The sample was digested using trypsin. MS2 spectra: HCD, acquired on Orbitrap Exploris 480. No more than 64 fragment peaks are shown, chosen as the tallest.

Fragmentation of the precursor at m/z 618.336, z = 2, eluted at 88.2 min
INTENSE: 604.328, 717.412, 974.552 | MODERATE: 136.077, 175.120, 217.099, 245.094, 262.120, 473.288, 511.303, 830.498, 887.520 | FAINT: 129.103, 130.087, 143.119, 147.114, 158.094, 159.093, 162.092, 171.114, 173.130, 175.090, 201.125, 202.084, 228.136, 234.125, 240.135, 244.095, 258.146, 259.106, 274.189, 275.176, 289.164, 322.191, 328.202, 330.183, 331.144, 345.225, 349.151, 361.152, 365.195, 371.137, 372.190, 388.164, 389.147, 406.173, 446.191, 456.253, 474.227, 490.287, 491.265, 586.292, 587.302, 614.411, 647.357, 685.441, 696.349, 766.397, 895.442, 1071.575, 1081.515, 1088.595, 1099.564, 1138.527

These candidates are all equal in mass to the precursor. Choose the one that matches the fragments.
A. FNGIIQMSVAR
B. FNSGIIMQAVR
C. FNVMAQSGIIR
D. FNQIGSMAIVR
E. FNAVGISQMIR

B. b and y ions matched: 5 for A, 13 for B, 4 for C, 5 for D and 4 for E.

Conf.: 99%
Fragment ions: 175.120 (y(1)), 274.189 (y(2)), 345.225 (y(3)), 473.288 (y(4)), 604.328 (y(5)), 717.412 (y(6)), 830.498 (y(7)), 887.520 (y(8)), 974.552 (y(9)), 1088.595 (y(10)), 262.120 (b(2)), 349.151 (b(3)), 406.173 (b(4)), 158.094 (y(1)-NH3), 328.202 (y(3)-NH3), 587.302 (y(5)-NH3), 1071.575 (y(10)-NH3), 245.094 (b(2)-NH3), 331.144 (b(3)-H2O), 388.164 (b(4)-H2O), 389.147 (b(4)-NH3), 234.125 (a(2)), 143.119 (internal-GI-CO), 171.114 (internal-GI), 202.084 (internal-NS), 240.135 (internal-SGI-H2O), 258.146 (internal-SGI), 259.106 (internal-NSG), 372.190 (internal-NSGI)
Probably co-isolated: VGGEEFEALMR (2+), giving 490.287 (y(4)), 766.397 (y(6)), 895.442 (y(7)), 1138.527 (y(10))